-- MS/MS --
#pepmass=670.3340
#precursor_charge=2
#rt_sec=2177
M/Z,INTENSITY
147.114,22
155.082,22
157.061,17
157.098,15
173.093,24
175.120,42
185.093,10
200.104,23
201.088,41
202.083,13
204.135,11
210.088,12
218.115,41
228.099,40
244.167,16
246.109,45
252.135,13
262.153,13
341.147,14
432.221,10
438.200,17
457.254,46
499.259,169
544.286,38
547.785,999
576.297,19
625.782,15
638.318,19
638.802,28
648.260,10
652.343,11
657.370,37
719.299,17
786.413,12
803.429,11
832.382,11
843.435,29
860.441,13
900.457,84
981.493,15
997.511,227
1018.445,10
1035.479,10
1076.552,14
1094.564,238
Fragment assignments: no ion series assigned
First choice: unassigned

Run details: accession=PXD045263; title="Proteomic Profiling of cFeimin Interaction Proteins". Sample species: Homo sapiens. The digesting enzyme was trypsin. Which instrument and fragmentation? Orbitrap Fusion and HCD.